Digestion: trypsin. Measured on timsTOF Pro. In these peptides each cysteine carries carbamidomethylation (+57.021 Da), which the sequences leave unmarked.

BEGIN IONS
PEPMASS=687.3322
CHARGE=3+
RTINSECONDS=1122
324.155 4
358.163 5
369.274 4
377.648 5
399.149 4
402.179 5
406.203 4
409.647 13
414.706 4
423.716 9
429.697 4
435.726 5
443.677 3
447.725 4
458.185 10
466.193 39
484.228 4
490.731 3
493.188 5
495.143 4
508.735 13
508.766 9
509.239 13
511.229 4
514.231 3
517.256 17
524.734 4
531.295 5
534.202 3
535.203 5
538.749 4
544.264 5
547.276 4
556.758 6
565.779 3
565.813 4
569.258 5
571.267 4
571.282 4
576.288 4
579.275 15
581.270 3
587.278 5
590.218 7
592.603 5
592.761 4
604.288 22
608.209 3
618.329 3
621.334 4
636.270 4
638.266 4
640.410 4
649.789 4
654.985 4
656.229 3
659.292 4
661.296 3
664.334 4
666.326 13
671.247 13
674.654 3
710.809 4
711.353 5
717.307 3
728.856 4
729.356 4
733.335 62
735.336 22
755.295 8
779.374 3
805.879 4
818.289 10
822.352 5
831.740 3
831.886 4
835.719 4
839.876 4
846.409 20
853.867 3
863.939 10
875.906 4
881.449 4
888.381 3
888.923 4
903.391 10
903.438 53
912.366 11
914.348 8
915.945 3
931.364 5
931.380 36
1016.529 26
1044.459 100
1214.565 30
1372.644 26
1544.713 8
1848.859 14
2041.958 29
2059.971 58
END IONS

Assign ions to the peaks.
517.256	y5
604.288	y6
733.335	y7
846.409	y8
423.716	y8^2
903.438	y9
1016.529	y10
508.766	y10^2
863.939	y16^2
534.202	b4
818.289	b6
409.647	b6^2
931.380	b7
466.193	b7^2
1044.459	b8
579.275	b9^2
1214.565	b10
664.334	b11^2
728.856	b12^2
587.278	y6-NH3
358.163	y7-H2O^2
414.706	y8-H2O^2
2059.971	precursor
729.356	b12^2 isotope

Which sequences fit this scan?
{"WM[Oxidation]AEHM[Oxidation]LLLGIESPDGTK": "99%"}

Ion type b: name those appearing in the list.
b4, b6, b7, b8, b9, b10, b11 and b12.

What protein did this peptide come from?
Phosphoenolpyruvate carboxykinase [GTP] (pckG, B2URF0), residues 246 to 263.

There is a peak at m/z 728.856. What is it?
m/z 728.856 is labelled b12^2, which refers to the first 12 residues (WMAEHMLLLGIE), charge 2+.

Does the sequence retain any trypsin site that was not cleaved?
There are none.